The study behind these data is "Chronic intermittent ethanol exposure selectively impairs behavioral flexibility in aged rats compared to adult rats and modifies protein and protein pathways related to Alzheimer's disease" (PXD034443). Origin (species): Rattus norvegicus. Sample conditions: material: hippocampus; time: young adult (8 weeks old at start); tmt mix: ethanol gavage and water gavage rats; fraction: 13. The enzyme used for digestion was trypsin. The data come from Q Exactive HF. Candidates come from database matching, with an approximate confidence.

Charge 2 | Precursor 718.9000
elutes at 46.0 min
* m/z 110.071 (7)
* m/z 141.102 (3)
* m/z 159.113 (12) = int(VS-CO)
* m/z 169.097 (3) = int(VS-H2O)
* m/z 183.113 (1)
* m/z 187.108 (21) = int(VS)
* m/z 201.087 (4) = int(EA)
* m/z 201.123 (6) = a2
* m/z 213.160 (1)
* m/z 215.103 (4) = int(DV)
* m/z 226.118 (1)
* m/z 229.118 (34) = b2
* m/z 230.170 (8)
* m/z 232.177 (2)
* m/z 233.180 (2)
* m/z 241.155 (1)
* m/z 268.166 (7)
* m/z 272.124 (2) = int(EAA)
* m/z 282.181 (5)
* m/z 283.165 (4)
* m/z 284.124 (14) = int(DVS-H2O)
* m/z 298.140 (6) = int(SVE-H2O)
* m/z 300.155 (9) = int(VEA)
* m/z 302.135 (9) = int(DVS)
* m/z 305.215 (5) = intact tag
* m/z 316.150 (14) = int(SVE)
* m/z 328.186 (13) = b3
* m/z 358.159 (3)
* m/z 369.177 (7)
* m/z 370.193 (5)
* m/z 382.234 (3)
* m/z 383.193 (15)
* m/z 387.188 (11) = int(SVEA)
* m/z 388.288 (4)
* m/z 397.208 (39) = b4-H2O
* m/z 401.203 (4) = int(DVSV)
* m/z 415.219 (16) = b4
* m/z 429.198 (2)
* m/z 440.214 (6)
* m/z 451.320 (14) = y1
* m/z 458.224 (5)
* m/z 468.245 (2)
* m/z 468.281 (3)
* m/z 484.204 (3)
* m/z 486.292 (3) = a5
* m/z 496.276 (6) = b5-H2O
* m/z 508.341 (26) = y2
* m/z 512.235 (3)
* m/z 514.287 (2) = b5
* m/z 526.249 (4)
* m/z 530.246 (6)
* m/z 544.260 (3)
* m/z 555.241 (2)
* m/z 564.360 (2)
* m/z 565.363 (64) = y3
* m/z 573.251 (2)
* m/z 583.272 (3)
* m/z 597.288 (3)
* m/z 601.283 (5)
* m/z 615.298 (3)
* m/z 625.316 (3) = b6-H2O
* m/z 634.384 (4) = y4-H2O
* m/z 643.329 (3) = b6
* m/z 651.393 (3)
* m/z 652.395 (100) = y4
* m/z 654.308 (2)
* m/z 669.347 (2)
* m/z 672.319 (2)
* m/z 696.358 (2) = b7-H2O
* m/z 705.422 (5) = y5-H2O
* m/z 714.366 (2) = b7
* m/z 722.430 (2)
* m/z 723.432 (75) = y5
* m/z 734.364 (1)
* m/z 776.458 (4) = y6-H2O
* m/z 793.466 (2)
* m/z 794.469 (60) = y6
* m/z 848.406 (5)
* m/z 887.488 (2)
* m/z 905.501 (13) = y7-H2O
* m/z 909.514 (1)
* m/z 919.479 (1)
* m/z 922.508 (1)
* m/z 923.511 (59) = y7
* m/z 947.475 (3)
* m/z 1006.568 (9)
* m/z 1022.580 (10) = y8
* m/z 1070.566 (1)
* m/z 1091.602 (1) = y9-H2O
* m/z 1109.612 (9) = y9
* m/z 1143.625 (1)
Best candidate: IDVSVEAASGGK[TMTpro]
Estimated confidence: very strong, 99%
Explained intensity: 80%
Backbone bonds with an ion: 10 of 11
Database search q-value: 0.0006
Organism: Rattus norvegicus
Order not fixed by the main ion series: I1-D2